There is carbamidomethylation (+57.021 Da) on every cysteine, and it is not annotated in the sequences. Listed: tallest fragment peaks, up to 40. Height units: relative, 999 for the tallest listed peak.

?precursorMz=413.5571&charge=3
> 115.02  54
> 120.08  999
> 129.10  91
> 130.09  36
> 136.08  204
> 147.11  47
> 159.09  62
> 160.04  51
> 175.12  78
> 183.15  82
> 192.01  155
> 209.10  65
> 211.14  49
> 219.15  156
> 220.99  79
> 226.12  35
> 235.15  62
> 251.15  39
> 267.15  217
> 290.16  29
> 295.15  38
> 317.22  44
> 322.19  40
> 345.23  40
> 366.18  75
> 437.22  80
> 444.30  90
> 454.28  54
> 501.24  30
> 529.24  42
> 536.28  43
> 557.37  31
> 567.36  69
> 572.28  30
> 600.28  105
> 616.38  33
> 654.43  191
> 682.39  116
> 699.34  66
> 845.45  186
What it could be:
1. FFVYDLHAVK (confidence 99%)
Mass error: -0.1 ppm; Cleavages seen: 7 of 9; Observed mass: 1237.649 Da; Order not shown by the fragments: A8-V9
Ion assignments: y1 = 147.11; y3 = 317.22; y4 = 454.28; y5 = 567.36; y6 = 682.39; y7 = 845.45; b2 = 295.15; y1-H2O = 129.10; y1-NH3 = 130.09; a2 = 267.15; internal HA = 209.10; internal LH = 251.15; internal LHA = 322.19; internal DLH = 366.18; internal DLHA = 437.22; internal YDLH = 529.24; immonium F = 120.08; immonium Y = 136.08

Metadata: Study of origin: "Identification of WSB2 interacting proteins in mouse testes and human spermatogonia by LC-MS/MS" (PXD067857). The study's record names Homo sapiens and Mus musculus. The sample: material: testis lysate; treatment: anti-WSB2 pull-down. The digest was prepared with trypsin. Spectra from Orbitrap Fusion Lumos. Note that fragments of known charge are reported as if singly charged.